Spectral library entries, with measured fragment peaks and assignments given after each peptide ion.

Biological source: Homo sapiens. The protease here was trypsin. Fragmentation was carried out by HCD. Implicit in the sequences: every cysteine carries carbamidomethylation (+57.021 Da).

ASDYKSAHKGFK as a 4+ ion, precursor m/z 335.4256
110.071; 2403 = immonium H
120.081; 743 = immonium F
129.102; 9999 = y1-H2O
130.086; 1681 = y1-NH3
131.081; 1136 = a2
136.075; 6391 = immonium Y
144.982; 974
147.113; 2218 = y1
157.061; 2394
159.076; 745 = b2
175.071; 1332 = int SD-CO
175.119; 2868
177.102; 473
203.066; 933 = int SD
206.126; 1996
231.639; 612 = y4-NH3(2+)
246.121; 409
247.119; 606
251.102; 1787
253.093; 456
256.092; 426 = b3-H2O
261.036; 760
266.161; 1146 = int HK
271.127; 441
274.187; 3047
275.207; 538
292.166; 869 = int YK
294.181; 626 = y2
296.135; 923 = int SAH
299.199; 561
308.682; 542 = y5(2+)
311.799; 893
312.176; 541
317.210; 1104
326.136; 929
326.181; 481
333.191; 432 = y3-H2O
344.200; 417 = y6(2+)
351.202; 2385 = y3
352.892; 631
355.866; 1059 = y9(3+)
368.101; 928
387.716; 942 = y7(2+)
396.096; 1715
411.245; 772
423.219; 474 = y11(3+)
424.229; 1577 = int KSAH
442.758; 584 = y8-H2O(2+)
443.257; 643 = y8-H2O(2+)+i
451.763; 1623 = y8(2+)
461.285; 583 = y4-H2O
470.250; 400 = int HKGF
479.296; 1559 = y4
481.251; 398
533.295; 763 = y9(2+)
559.298; 392
587.292; 442
590.808; 443 = y10(2+)
616.355; 917 = y5
628.321; 575
687.392; 723 = y6
756.415; 587 = y7-H2O
774.424; 3217 = y7
902.520; 433 = y8
Est. probability: 99%

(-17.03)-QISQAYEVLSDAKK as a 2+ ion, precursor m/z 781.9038
120.081; 2134
129.102; 1832 = y1-H2O
130.086; 707 = y1-NH3
136.075; 864 = immonium Y
147.112; 1078 = y1
175.118; 383
197.127; 1061 = a2
198.087; 2333 = int SQ-H2O
200.139; 374 = int AK
201.122; 757 = int IS
215.101; 785
216.097; 4428 = int SQ
225.122; 892 = b2
226.117; 877
275.206; 813 = y2
287.133; 909 = int SQA
293.111; 749 = int YE
311.170; 1225 = int ISQ-H2O
312.154; 1842 = b3
329.181; 1410 = int ISQ
333.186; 1144
341.144; 396
346.242; 1714 = y3
364.149; 389 = int AYE
422.203; 3315 = b4-H2O
440.213; 5463 = b4
446.272; 696
461.272; 1500 = y4
466.230; 374
469.203; 361
493.237; 748 = b5-H2O
494.225; 1183 = b5-NH3
511.249; 9999 = b5
517.306; 853
548.302; 4336 = y5
591.814; 732
600.321; 4863
609.296; 414
617.322; 998 = y11-H2O(2+)
617.826; 1230 = y11-H2O(2+)+i
618.349; 1695
661.386; 4633 = y6
669.846; 1093 = y12(2+)
673.856; 1136
674.309; 2015 = b6
717.412; 2903
731.439; 1274
760.454; 3986 = y7
773.395; 962 = precursor-NH3(2+)
795.351; 1277
796.366; 357
803.353; 1429 = b7
859.497; 884
871.484; 1055 = y8-H2O
889.497; 7226 = y8
902.423; 1134 = b8
924.402; 733
974.521; 1905
1052.558; 8871 = y9
1053.576; 2946
1054.565; 873
1102.579; 1110
1123.596; 5361 = y10
1199.638; 2098
Est. probability: 99%

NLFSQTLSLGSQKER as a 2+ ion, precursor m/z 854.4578
110.499; 360
110.505; 322
110.587; 218
120.081; 4367 = immonium F
120.088; 336
129.103; 262
137.103; 251
155.118; 728
155.318; 275
175.119; 1781 = y1
183.113; 1435
200.140; 7245 = a2
211.107; 331 = b2-NH3
228.134; 4082 = b2
235.108; 803 = int FS
280.719; 330
299.137; 534
304.161; 499 = y2
316.166; 702
326.173; 412
357.193; 660 = b3-H2O
358.177; 817 = b3-NH3
363.165; 610 = int FSQ
375.202; 5063 = b3
432.257; 737 = y3
443.890; 465
545.602; 446
559.817; 439 = y10(2+)
647.352; 673 = y5
667.360; 826 = y12(2+)
668.347; 439
673.326; 500 = b6-H2O
674.324; 579 = b6-NH3
704.371; 7670 = y6
740.892; 2262 = y13(2+)
741.395; 2922 = y13(2+)+i
817.453; 4108 = y7
845.452; 511 = precursor-H2O(2+)
845.956; 1955 = precursor-NH3(2+)
904.486; 9999 = y8
1017.576; 6420 = y9
1118.619; 5385 = y10
1246.680; 1771 = y11
1274.891; 475
1333.704; 5131 = y12
1463.777; 676 = y13-NH3
1480.772; 2375 = y13
Est. probability: 99%